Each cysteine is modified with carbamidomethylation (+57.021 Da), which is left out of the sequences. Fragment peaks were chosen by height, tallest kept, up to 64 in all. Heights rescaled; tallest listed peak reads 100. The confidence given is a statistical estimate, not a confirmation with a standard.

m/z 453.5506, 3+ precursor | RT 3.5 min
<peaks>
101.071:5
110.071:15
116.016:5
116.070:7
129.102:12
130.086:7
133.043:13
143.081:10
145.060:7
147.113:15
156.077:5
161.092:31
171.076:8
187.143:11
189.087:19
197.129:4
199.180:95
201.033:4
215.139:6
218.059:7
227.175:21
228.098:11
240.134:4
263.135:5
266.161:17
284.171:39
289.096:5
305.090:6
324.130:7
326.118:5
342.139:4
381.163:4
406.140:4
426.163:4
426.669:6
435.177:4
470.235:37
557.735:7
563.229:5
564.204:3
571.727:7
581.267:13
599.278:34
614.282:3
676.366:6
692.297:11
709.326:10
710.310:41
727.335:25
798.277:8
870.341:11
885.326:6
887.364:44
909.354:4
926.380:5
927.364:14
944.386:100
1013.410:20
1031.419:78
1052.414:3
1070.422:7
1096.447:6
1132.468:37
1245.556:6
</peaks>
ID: LLTSGCQEGEHK - very high, 99%
Modifications: only the fixed ones
Elemental formula: C55H91N17O21S
Bonds covered: 10 of 11
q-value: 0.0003
Observed mass: 1357.630 Da
Stretches of unproven order: G9-E10
Labelled peaks: 147.113: y1; 284.171: y2; 470.235: y4; 599.278: y5; 727.335: y6; 887.364: y7; 944.386: y8; 1031.419: y9; 1132.468: y10; 1245.556: y11; 227.175: b2; 129.102: y1-H2O; 130.086: y1-NH3; 266.161: y2-H2O; 581.267: y5-H2O; 709.326: y6-H2O; 710.310: y6-NH3; 870.341: y7-NH3; 435.177: y7-H2O^2; 926.380: y8-H2O; 927.364: y8-NH3; 1013.410: y9-H2O; 557.735: y10-H2O^2; 199.180: a2; 145.060: internal SG; 161.092: internal TS-CO; 171.076: internal TS-H2O; 187.143: internal LT-CO; 189.087: internal TS; 197.129: internal LT-H2O; 215.139: internal LT; 218.059: internal GC; 289.096: internal CQ; 305.090: internal SGC; 324.130: internal GEH; 406.140: internal TSGC; 101.071: imm Q; 110.071: imm H; 133.043: imm C(cam)

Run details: The peptides come from proteins digested with trypsin. Tandem mass spectra were obtained on Orbitrap Fusion Lumos.